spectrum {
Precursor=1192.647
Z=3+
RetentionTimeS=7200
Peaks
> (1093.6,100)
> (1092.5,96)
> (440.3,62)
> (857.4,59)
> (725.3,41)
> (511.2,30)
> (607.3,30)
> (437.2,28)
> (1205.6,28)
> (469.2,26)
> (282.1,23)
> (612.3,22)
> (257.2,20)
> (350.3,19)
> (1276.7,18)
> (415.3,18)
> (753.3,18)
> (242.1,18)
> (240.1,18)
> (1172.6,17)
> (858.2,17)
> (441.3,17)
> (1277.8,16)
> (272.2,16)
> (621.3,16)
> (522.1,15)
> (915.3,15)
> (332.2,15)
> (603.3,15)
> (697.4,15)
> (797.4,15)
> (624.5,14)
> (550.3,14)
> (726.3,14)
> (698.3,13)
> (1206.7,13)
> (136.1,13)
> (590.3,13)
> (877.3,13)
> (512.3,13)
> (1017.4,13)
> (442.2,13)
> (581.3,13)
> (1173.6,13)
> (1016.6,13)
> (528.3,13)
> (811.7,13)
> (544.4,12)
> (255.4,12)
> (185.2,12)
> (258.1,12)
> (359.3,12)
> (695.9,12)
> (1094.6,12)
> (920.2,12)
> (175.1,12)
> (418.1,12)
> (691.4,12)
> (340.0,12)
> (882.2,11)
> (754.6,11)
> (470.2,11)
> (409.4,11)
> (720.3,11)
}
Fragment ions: 175.1: y1 +R | 272.2: y2 +P | 440.3: y4 +PA | 511.2: y5 +A | 624.5: y6 +I | 753.3: y7 +E | 1092.5: y10 +PLE | 1205.6: y11 +L | 603.3: y11++ | 1276.7: y12 +A | 350.3: b3 +LVH | 612.3: b5 +DF | 725.3: b6 +I | 1016.6: b8 +YQ | 1172.6: b10 +GV | 857.4: b15++ | 607.3: y6-NH3 | 1093.6: y20-H2O++ | 332.2: b3-H2O | 185.2: a2 | 437.2: a4 | 697.4: a6 | 136.1: Y immonium | 441.3: y4 isotope | 512.3: y5 isotope | 726.3: b6 isotope | 1173.6: b10 isotope | 1206.7: y11 isotope | 1277.8: y12 isotope
Leading candidate: LVHDFIYQGVLSVLQQQTETALPLEEIAPAPR [99%]
Elemental formula: C163H259N41O49 | Theoretical neutral mass: 3574.9035 Da | Intensity explained: 61% | Bonds covered: 15 of 31 | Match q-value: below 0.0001 | Measured neutral mass: 3574.919 Da | Order not fixed by the main ion series: L1-H3, D4-F5, Y7-Q8, G9-V10, L11-Q15, Q16-T20, P23-E25, P29-A30

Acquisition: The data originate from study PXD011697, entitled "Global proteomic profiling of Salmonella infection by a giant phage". Organism: Salmonella phage SPN3US. Experimental condition: material: cells; medium: M9CA medium with glucose. The peptides come from proteins digested with trypsin. What were the spectra measured on? Orbitrap Fusion Lumos. Fragment m/z values are accurate only to about 0.5.